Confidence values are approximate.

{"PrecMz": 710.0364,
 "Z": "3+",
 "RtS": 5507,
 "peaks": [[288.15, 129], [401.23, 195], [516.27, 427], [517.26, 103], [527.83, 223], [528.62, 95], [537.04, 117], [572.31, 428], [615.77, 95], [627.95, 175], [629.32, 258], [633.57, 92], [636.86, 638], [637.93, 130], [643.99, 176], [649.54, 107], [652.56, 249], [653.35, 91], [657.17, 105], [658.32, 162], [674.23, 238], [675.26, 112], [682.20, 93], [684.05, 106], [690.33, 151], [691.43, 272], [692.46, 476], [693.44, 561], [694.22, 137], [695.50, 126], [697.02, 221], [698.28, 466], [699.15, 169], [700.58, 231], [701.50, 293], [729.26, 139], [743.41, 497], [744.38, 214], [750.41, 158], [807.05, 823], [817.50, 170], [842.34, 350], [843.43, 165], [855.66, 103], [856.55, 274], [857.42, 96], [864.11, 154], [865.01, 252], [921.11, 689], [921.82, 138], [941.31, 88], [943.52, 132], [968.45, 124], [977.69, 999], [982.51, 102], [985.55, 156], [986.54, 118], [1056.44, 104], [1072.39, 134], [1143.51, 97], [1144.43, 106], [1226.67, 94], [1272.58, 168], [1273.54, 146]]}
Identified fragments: y2 +IR (288.15), y3 +L (401.23), y4 +D (516.27), y5 +L (629.32), y6 +N (743.41), y7 +L (856.55), y8 +E (985.55), y9 +A (1056.44), y11^2+ +TE (643.99), y12^2+ +L (700.58), b7 (729.26), b8 +L (842.34), b9 +T (943.52), b10 +E (1072.39), b10^2+ (537.04), b11 +A (1143.51), b11^2+ (572.31), b12 +E (1272.58), b12^2+ (636.86), b13^2+ +L (693.44), b14^2+ +N (750.41), b15^2+ +L (807.05), b17^2+ +DL (921.11), b18^2+ +I (977.69), b10-H2O^2+ (527.83), b12-H2O^2+ (627.95), y8-NH3 or b18-H2O^2+ (968.45), y4 M+1 (517.26), y6 M+1 (744.38), b8 M+1 (843.43), y7 M+1 (857.42), y8 M+1 (986.54), b12 M+1 (1273.54)
First choice: NPSADMLLTEAELNLDLIR, 0.99
Mods: none; Formula: C91H154N24O32S; Theoretical neutral mass: 2127.0882 Da; Mass error: -0.4 ppm; Intensity explained: 64%; Cleavages seen: 12 of 18; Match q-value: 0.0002; Order not fixed by the main ion series: N1-L7

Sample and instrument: Only two runs are present: one labelled as a control and one labelled 'PDSSalt', probably a salt treatment or a different sample type. The proteins underwent trypsin digestion. Spectra were acquired by CID fragmentation. MS2 resolution: low (0.5 m/z tolerance).